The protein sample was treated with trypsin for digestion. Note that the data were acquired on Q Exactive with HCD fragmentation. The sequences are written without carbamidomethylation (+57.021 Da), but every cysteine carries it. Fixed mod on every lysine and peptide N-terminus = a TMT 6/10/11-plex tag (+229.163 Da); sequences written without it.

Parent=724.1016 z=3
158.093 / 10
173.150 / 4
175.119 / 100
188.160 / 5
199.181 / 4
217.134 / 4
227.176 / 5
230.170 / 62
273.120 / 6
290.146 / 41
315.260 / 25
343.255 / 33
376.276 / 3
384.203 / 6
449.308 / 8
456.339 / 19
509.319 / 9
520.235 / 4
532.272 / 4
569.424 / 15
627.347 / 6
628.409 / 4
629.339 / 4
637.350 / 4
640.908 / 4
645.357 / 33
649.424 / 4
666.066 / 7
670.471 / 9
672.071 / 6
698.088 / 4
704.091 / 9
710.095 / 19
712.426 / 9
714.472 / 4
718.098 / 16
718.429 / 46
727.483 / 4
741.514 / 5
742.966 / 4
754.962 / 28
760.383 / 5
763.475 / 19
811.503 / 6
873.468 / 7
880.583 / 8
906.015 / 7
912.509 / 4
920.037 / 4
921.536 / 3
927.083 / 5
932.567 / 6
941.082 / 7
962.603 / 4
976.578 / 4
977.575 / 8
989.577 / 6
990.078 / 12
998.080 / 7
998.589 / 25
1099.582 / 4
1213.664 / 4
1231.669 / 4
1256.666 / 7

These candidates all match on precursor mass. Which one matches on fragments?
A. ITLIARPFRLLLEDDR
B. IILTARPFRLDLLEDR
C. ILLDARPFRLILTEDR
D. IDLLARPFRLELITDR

B, i.e. IILTARPFRLDLLEDR. How many b and y ions does each candidate match? 12 for A, 17 for B, 8 for C and 5 for D.

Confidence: 0.99
Fragment annotation:
mz,ion
158.09,y1-NH3
175.12,y1
199.18,int IL-CO
227.18,int IL
230.17,tag ion
273.12,y2-NH3
290.15,y2
315.26,a1
343.26,b1
449.31,b6(2+)
456.34,b2
532.27,y4
569.42,b3
627.35,y5-H2O
629.34,int PFRLD
637.35,y10(2+)
640.91,b9-NH3(2+)
645.36,y5
649.42,b9(2+)
670.47,b4
718.10,prec-H2O(3+)
718.43,prec-NH3(3+)
741.51,b5
754.96,b11-NH3(2+)
760.38,y6
763.48,b11(2+)
811.50,b12-NH3(2+)
873.47,y7
880.58,b6-NH3
906.02,y15-NH3(2+)
932.57,b14-NH3(2+)
941.08,b14(2+)
990.08,b15-NH3(2+)
998.59,b15(2+)
1256.67,y10-NH3